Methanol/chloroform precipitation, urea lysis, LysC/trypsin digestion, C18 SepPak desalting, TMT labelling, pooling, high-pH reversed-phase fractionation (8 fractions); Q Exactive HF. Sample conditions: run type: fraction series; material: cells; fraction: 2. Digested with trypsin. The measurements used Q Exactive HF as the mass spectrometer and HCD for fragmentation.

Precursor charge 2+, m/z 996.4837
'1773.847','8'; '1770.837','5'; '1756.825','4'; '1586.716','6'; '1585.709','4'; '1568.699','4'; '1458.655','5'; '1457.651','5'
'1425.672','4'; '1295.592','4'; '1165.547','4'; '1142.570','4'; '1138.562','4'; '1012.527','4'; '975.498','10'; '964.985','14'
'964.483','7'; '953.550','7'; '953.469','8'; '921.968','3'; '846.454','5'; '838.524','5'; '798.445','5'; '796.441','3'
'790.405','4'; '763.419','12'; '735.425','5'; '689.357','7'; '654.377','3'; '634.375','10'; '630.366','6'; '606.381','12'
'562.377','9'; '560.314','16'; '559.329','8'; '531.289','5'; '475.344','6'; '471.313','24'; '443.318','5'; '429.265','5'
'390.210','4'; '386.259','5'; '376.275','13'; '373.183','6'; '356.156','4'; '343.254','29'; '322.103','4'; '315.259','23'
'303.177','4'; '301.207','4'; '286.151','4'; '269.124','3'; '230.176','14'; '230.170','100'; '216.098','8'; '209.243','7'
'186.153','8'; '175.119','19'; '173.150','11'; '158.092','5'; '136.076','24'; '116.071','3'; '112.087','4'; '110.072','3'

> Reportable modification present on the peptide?
Yes. Modification(s): a TMT 6/10/11-plex tag on the N-terminus and oxidation on M5.

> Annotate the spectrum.
175.119 is y1 +R, 303.177 is y2 +Q, 390.210 is y3 +S, 560.314 is y5 +GI, 689.357 is y6 +E, 790.405 is y7 +T, 953.469 is y8 +Y, 343.254 is b1 +[+229.1629]-I, 471.313 is b2 +Q, 634.375 is b3 +Y, 763.419 is b4 +E, 158.092 is y1-NH3, 286.151 is y2-NH3, 373.183 is y3-NH3, 1165.547 is y10-CH4SO, 1457.651 is y12-CH4SO, 1585.709 is y13-CH4SO, 846.454 is b5-CH4SO, 975.498 is b6-CH4SO, 1138.562 is b7-CH4SO, 1425.672 is b10-CH4SO, 315.259 is a1, 443.318 is a2, 606.381 is a3, 735.425 is a4, 964.483 is precursor-CH4SO++, 112.087 is immonium R-NH3, 136.076 is immonium Y, 230.170 is tag ion, 964.985 is precursor-CH4SO++ 13C, 1458.655 is y12-CH4SO 13C, 1586.716 is y13-CH4SO 13C

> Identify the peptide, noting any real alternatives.
[+229.1629]-IQYEM[+15.9949]EYTEGISQR, very strong, 99%

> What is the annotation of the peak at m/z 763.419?
m/z 763.419: b4, the first 4 residues (IQYE), charge 1+.